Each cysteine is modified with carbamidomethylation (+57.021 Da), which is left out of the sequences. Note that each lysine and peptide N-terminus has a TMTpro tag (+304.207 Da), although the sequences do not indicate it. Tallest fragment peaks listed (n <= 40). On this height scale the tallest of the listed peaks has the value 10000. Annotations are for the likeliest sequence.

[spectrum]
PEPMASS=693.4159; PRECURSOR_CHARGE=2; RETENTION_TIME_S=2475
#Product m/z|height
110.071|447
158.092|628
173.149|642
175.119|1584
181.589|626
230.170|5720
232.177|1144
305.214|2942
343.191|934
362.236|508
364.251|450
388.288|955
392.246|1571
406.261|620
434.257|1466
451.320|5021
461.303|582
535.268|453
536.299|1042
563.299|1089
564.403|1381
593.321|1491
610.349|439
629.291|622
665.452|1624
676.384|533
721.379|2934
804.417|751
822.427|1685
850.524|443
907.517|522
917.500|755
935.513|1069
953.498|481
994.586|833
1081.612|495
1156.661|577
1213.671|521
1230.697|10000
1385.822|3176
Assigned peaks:
451.32 y1
564.40 y2
665.45 y3
850.52 y5
994.59 y7
392.25 b1
536.30 b3
593.32 b4
721.38 b5
822.43 b6
935.51 b7
804.42 b6-18
917.50 b7-18
364.25 a1
907.52 a7
1385.82 precursor
305.21 cleaved tag
Interpretation: SGSGQTIK (confidence 99%)
Mods: only the fixed ones | Monoisotopic mass: 1384.8171 Da | Matched intensity: 47% | Order taken from the database: G2-S3

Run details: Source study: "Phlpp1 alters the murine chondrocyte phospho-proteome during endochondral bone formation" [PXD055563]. The sample comes from Mus musculus. Sample details: material: chondrocytes; extract: total protein (unenriched); fraction: 07. Protein digestion was performed with trypsin. Mass spectrometer used: Orbitrap Fusion Lumos.